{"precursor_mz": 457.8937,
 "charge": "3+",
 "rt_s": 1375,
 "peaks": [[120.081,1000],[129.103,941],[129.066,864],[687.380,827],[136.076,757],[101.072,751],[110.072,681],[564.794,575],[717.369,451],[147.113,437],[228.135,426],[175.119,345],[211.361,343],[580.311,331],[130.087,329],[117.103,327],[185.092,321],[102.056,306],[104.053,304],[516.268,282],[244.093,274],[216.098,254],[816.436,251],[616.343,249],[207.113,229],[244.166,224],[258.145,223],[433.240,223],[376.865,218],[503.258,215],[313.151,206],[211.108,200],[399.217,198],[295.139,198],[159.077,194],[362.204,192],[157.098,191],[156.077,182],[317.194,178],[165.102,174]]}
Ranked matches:
- AGDPSQVHFASQK, high
Modified residues: none; Elemental formula: C59H90N18O20; Theoretical neutral mass: 1370.6579 Da; Share of listed intensity explained: 66%; Bond coverage: 9 of 12; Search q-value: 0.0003; Stretches of unproven order: A1-G2, S5-Q6, S11-Q12
Ion assignments: 101.072 -> a2+, 110.072 -> imm(H), 120.081 -> imm(F), 129.066 -> b2+, 129.103 -> y1-H2O+, 130.087 -> y1-NH3+, 147.113 -> y1+, 157.098 -> internal PS-CO, 159.077 -> internal AS, 185.092 -> internal PS, 216.098 -> a3+, 228.135 -> internal QV, 244.093 -> b3+, 258.145 -> y2-NH3+, 295.139 -> internal PSQ-H2O, 313.151 -> internal PSQ, 362.204 -> y3+, 376.865 -> y10+++, 433.240 -> y4+, 516.268 -> y9++, 564.794 -> y10++, 580.311 -> y5+, 717.369 -> y6+, 816.436 -> y7+

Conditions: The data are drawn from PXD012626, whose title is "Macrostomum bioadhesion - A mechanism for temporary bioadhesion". The specimen is from Macrostomum lignano. The study identifies the proteins behind temporary adhesion in the flatworm Macrostomum lignano. Adhesive footprints from intact and tail-amputated worms, deglycosylated tail tissue, and lectin PNA pull-downs with blocked-lectin controls were analysed by LC-MS/MS after digestion with different proteases. The sample: strain: DV1; material: tail tissue; extract: deglycosylated. Proteins were proteolysed with trypsin. The spectra come from Q Exactive, and fragmentation was by HCD.